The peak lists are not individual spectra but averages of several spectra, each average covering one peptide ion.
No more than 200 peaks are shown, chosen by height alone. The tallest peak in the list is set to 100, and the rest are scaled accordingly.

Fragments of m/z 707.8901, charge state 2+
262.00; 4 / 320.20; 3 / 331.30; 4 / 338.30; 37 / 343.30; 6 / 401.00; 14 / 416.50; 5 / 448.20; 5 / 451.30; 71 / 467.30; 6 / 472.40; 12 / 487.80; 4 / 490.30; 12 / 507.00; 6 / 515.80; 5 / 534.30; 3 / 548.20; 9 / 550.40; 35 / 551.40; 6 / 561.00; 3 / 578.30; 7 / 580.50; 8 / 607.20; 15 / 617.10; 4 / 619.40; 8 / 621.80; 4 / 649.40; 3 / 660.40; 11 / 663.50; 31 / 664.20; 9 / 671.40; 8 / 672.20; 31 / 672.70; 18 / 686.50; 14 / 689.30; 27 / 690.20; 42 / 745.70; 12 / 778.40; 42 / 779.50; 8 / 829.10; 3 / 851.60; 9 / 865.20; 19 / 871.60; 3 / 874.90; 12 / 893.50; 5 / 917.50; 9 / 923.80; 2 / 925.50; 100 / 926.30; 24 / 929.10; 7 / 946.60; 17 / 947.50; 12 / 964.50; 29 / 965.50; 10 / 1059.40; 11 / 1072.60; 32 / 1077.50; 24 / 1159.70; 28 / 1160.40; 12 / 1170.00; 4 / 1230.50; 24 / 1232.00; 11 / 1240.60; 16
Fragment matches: 338.30 y2; 451.30 y3; 550.40 y4; 663.50 y5; 778.40 y6; 925.50 y7; 1072.60 y8; 1159.70 y9; 580.50 y9++; 1230.50 y10; 343.30 b4; 490.30 b5; 865.20 b8; 964.50 b9; 1077.50 b10; 1240.60 b11; 320.20 y2-H2O; 472.40 b5-H2O; 619.40 b6-H2O; 946.60 b9-H2O; 551.40 y4 iso1; 779.50 y6 iso1; 947.50 b9-H2O iso1; 965.50 b9 iso1
First choice: LAASFFDLVLYR
How sure: 99%
Lower-ranked matches: -
Mods: none
Monoisotopic mass: 1413.7656 Da
Share of listed intensity explained: 60%
Cleavages seen: 10 of 11
From protein: Uncharacterized protein CC285.14 (SPCC285.14, O74501)
Protein's organism: Schizosaccharomyces pombe
Residues whose order the peaks leave open: L1-A2

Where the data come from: The sample was taken from Schizosaccharomyces pombe. The experiment used CID for fragmentation. Fragment masses are of low resolution, good to about 0.5 m/z.